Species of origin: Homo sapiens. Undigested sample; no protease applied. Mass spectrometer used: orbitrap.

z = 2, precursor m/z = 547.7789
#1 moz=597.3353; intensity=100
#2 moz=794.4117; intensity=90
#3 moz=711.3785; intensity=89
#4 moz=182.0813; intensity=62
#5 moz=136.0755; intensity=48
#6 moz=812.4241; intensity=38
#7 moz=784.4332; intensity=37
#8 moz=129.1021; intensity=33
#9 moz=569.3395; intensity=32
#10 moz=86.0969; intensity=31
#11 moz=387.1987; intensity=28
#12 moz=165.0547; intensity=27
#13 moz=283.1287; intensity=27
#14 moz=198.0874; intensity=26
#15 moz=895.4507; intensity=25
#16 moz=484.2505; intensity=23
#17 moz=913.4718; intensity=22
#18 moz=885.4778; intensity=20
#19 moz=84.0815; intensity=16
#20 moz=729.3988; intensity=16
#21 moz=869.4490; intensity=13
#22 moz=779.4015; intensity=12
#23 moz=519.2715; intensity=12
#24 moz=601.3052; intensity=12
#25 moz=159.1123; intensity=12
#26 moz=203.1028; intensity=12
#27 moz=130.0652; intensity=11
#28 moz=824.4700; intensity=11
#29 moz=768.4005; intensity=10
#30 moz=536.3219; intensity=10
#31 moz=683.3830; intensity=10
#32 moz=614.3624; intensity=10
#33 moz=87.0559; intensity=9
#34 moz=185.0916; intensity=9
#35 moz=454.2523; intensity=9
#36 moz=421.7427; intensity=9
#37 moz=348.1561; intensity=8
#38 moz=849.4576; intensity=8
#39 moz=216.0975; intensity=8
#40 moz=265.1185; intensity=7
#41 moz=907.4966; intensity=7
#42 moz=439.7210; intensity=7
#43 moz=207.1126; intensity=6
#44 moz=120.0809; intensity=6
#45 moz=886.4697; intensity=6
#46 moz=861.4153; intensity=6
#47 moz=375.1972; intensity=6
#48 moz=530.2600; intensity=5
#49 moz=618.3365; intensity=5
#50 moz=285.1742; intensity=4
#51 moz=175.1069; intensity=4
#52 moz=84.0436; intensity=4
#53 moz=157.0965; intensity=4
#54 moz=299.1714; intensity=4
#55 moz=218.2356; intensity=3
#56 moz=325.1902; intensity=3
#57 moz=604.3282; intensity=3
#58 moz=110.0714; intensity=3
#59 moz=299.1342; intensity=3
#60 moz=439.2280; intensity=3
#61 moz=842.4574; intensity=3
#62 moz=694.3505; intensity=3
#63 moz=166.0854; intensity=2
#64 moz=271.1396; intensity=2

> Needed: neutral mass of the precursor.
By the relation M = (m/z − 1.00728) × 2, M is 1093.543 Da.

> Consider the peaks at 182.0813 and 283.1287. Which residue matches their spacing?
A gap of 101.0474 fits threonine (T), residue mass 101.0477.

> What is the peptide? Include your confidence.
* RTEPINTTY (99%)

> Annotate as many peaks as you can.
ion	m/z
y1	182.0813
y2	283.1287
b3	387.1987
b4	484.2505
b5	597.3353
b5²⁺	299.1714
b6	711.3785
b7	812.4241
b8	913.4718
y2-H2O	265.1185
b6-NH3	694.3505
b7-H2O	794.4117
a5	569.3395
a6	683.3830
a7	784.4332
a8	885.4778
int TT-CO	175.1069
int TT-H2O	185.0916
int NT-H2O	198.0874
int TT	203.1028
int NT	216.0975
imm(E-H2O)	84.0436
imm(L/I)	86.0969
imm(N)	87.0559
imm(Y)	136.0755

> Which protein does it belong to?
DDB1- and CUL4-associated factor 16 (DCAF16, Q9NXF7), residues 191 to 199.

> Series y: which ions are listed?
y1 and y2.

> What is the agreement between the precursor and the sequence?
The computed m/z is 547.7775; the error is therefore +2.6 ppm.